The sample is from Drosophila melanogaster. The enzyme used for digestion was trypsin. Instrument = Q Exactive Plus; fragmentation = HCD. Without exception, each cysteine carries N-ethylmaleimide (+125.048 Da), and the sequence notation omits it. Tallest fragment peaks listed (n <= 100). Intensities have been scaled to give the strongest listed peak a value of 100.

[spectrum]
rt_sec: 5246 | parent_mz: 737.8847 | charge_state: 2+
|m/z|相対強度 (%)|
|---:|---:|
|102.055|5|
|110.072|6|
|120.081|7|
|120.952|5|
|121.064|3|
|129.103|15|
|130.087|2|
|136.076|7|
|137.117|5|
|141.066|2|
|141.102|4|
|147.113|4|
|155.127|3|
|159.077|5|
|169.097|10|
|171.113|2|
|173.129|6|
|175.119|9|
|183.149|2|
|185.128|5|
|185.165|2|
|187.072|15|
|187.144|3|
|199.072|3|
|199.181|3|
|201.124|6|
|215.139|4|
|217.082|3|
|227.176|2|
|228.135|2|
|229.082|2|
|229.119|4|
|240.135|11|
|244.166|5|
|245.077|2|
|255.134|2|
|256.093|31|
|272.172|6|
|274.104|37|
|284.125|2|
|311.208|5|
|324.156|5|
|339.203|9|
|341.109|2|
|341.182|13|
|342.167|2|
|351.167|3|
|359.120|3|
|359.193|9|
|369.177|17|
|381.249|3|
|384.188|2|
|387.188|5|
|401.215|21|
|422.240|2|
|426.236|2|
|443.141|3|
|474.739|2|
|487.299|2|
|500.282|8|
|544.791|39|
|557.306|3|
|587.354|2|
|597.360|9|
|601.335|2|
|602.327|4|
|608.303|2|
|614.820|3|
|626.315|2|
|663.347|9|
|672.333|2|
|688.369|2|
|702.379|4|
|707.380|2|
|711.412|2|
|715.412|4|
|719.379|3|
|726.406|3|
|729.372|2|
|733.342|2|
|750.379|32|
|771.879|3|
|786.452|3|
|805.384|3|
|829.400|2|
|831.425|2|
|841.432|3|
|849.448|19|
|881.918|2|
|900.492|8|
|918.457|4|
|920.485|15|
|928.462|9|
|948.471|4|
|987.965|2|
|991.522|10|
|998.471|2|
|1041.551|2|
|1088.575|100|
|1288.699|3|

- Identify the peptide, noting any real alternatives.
  GESLPAAVSYVPER 99%

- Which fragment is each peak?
  - y10, 1088.575
- y10(2+), 544.791
- b3, 274.104
- y6, 750.379
- b3-18, 256.093
- y3, 401.215
- y7, 849.448
- b4-18, 369.177
- b2, 187.072
- y8, 920.485
- PAA internal, 240.135
- y9, 991.522
- PA internal, 169.097
- a4, 359.193
- y1, 175.119
- PAAV internal, 339.203
- y5, 663.347
- y4, 500.282
- imm Y, 136.076
- SL-28 internal, 173.129
- SL internal, 201.124
- a2, 159.077
- b4, 387.188
- imm E, 102.055
- PA-28 internal, 141.102
- ES internal, 217.082
- y12, 1288.699
- ES-18 internal, 199.072
- precursor-17(2+), 729.372
- b7, 626.315
- PAAVS internal, 426.236
- y3-17, 384.188
- y11(2+), 601.335
- b7-18, 608.303
- AV internal, 171.113

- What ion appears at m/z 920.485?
  Peak m/z 920.485 -> y8: the last 8 residues (AVSYVPER), charge 1+.